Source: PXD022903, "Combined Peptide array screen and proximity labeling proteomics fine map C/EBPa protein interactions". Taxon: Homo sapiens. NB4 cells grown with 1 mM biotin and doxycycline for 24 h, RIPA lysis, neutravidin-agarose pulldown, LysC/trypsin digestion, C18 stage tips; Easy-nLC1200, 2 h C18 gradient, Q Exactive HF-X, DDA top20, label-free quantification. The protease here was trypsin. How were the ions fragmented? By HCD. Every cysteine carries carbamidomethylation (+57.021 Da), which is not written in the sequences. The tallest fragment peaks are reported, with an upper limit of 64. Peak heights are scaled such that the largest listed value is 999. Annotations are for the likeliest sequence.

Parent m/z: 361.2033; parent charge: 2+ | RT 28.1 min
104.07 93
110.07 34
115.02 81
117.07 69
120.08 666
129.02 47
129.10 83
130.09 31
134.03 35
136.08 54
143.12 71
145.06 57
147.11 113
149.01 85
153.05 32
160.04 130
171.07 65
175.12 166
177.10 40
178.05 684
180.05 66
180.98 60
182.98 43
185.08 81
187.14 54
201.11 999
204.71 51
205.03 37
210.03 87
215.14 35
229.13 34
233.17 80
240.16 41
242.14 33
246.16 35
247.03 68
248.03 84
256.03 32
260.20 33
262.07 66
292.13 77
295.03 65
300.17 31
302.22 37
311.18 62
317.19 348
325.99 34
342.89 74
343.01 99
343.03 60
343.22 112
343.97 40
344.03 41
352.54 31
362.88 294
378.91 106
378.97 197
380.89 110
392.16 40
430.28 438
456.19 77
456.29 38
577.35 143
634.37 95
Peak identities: 175.12 (y1), 246.16 (y2), 317.19 (y3), 430.28 (y4), 577.35 (y5), 634.37 (y6), 145.06 (b2), 292.13 (b3), 229.13 (y2-NH3), 300.17 (y3-NH3), 117.07 (a2), 120.08 (immonium F)
Suggested sequence: SGFLAAR (0.99)
PTMs: none
Elemental formula: C32H52N10O9
Calculated monoisotopic mass: 720.3919 Da
Precursor mass error: +0.2 ppm
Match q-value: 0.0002
Taxon: Homo sapiens
Order not shown by the fragments: none